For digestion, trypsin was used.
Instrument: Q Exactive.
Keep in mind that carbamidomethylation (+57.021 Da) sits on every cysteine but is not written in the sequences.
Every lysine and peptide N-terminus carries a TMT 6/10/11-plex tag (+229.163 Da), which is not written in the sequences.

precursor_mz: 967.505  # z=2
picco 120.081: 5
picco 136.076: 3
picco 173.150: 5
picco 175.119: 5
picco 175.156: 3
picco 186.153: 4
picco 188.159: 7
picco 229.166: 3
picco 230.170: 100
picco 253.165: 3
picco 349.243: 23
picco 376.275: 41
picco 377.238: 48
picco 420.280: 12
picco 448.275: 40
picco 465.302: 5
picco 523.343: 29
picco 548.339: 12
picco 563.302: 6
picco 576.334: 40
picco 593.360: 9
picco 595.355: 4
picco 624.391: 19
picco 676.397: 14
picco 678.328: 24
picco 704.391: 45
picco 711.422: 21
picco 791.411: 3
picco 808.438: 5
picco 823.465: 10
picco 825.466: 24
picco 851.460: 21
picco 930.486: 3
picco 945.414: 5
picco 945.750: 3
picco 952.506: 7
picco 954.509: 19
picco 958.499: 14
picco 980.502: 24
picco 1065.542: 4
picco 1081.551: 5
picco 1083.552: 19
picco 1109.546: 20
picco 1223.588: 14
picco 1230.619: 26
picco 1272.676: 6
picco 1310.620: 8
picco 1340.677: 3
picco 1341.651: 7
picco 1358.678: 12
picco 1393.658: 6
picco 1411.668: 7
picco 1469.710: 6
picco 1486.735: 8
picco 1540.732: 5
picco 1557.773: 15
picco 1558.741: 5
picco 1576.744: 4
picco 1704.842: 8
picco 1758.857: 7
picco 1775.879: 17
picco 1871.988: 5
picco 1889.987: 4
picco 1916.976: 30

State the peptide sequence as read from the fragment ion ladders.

From precursor m/z 967.505 and charge 2+, the neutral mass comes to 1932.995 Da.

For the y series, read from the C-terminus and start from water plus a proton (19.018):
y1 376.275: +357.257 = K(+229.16)
y2 523.343: +147.068 = F
y3 624.391: +101.048 = T
y4 711.422: +87.031 = S
y5 825.466: +114.044 = N
y6 954.509: +129.043 = E
y7 1083.552: +129.043 = E
y8 1230.619: +147.067 = F
y9 1358.678: +128.059 = Q
y10 1486.735: +128.057 = Q
y11 1557.773: +71.038 = A
Intact peptide (MH+) less the final y ion: 376.23 = F with the terminal +229.16

Stepping through the b ions from the N-terminus, beginning from a proton (1.007):
b1 377.238: +376.231 = F with the terminal +229.16
b2 448.275: +71.037 = A
b3 576.334: +128.059 = Q
b4 704.391: +128.057 = Q
b5 851.460: +147.069 = F
b6 980.502: +129.042 = E
b7 1109.546: +129.044 = E
b8 1223.588: +114.042 = N
b9 1310.620: +87.032 = S
b10 1411.668: +101.048 = T
b11 1558.741: +147.073 = F
Remainder from the last b ion to MH+ minus water: 357.25 = K(+229.16)

matched_peptide = FAQQFEENSTFK; calculated_mass = 1932.999 Da.

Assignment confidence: 99%
Marked peaks:
y1	376.275
y2	523.343
y3	624.391
y4	711.422
y5	825.466
y6	954.509
y7	1083.552
y8	1230.619
y9	1358.678
y10	1486.735
y11	1557.773
b1	377.238
b2	448.275
b3	576.334
b4	704.391
b5	851.460
b6	980.502
b7	1109.546
b8	1223.588
b9	1310.620
b10	1411.668
b11	1558.741
y5-NH3	808.438
y7-H2O	1065.542
y9-H2O	1340.677
y9-NH3	1341.651
y10-NH3	1469.710
b10-H2O	1393.658
b11-H2O	1540.732
a1	349.243
a2	420.280
a3	548.339
a4	676.397
a5	823.465
a6	952.506
a7	1081.551
parent-H2O²⁺	958.499
imm(F)	120.081
cleaved tag	230.170